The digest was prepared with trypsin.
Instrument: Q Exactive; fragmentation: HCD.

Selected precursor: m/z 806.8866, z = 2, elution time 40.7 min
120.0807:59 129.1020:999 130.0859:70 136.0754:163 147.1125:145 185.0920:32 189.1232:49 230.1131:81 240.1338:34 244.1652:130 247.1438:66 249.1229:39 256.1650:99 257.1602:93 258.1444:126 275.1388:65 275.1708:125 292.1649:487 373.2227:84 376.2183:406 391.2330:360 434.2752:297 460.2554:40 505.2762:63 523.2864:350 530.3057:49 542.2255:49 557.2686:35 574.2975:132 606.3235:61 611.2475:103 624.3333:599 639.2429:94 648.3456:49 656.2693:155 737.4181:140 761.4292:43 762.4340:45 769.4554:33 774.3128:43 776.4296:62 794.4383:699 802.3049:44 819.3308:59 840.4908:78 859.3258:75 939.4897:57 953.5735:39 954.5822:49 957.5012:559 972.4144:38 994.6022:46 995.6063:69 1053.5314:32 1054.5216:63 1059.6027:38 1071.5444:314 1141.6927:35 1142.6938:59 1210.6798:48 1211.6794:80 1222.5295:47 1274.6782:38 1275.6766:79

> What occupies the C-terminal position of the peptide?
Lysine, written K.

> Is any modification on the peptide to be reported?
Yes, the peptide bears trioxidation on C4.

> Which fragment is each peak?
y1+ +K	147.1125
y2+ +Q	275.1708
y3+ +T	376.2183
y4+ +F	523.2864
y5+ +T	624.3333
y6+ +L	737.4181
y7+ +G	794.4383
y8+ +Y	957.5012
y9+ +N	1071.5444
y10+ +C[Trioxidation]	1222.5295
b2+ +YK	292.1649
b3+ +V	391.2330
b4+ +C[Trioxidation]	542.2255
b5+ +N	656.2693
b6+ +Y	819.3308
y1-H2O+	129.1020
y1-NH3+	130.0859
y2-H2O+	257.1602
y2-NH3+	258.1444
y4-H2O+	505.2762
y5-H2O+	606.3235
y7-H2O+	776.4296
y8-H2O+	939.4897
y9-H2O+	1053.5314
y9-NH3+	1054.5216
b2-NH3+	275.1388
b3-H2O+	373.2227
b5-NH3+	639.2429
b6-NH3+	802.3049
b7-NH3+	859.3258
b8-NH3+	972.4144
internal-TQ	230.1131
internal-TF	249.1229
immonium F	120.0807
immonium Y	136.0754

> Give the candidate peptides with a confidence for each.
  YKVC[Trioxidation]NYGLTFTQK, 90%